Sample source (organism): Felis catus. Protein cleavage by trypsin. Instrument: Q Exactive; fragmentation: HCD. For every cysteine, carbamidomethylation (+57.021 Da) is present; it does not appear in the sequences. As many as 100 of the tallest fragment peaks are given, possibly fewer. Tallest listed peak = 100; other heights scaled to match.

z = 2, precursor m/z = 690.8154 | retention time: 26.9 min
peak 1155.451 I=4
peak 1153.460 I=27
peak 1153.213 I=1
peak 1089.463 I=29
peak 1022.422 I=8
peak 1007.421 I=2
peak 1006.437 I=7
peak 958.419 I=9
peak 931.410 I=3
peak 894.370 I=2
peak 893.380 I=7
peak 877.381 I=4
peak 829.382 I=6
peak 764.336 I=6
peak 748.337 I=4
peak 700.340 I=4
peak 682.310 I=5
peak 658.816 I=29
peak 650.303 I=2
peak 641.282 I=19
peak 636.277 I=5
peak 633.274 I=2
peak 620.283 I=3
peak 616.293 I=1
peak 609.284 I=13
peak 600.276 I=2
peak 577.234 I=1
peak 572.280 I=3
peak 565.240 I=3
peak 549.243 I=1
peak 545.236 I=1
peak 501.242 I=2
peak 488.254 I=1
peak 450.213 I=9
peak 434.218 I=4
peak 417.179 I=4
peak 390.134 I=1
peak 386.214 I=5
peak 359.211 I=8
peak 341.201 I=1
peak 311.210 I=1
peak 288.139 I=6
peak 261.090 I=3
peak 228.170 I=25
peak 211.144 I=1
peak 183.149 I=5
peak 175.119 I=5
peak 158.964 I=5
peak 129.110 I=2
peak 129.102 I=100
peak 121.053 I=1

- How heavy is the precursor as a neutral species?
  First m/z − 1.00728, then × 2: 1379.616 Da.

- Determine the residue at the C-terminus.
  R (arginine).

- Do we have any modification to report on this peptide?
  Yes, this peptide carries oxidation on M10.

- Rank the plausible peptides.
  #1 VKMEEQADQM[Oxidation]R, probability 99%

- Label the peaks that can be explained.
  175.119 y1, 211.144 b2-NH3, 228.170 b2, 341.201 b3-H2O, 359.211 b3, 386.214 y3-CH4SO, 390.134 internal MEE, 450.213 y3, 488.254 b4, 501.242 y4-CH4SO, 545.236 y9-CH4SO++, 565.240 y4, 572.280 y5-CH4SO, 577.234 y9++, 600.276 b5-NH3, 609.284 y10-CH4SO++, 636.277 y5, 641.282 y10++, 658.816 precursor-CH4SO++, 700.340 y6-CH4SO, 764.336 y6, 829.382 y7-CH4SO, 893.380 y7, 958.419 y8-CH4SO, 1022.422 y8, 1089.463 y9-CH4SO, 1153.460 y9

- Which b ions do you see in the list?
  b2, b3 and b4.

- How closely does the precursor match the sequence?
  m/z calculated: 690.8159. Resulting error: -0.8 ppm.

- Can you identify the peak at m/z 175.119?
  Ion y1 is the peak at m/z 175.119: the last residue (R), charge 1+.

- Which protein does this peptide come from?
  Apolipoprotein E (NOP53, A0ABI7Y5R7), residues 461 to 471.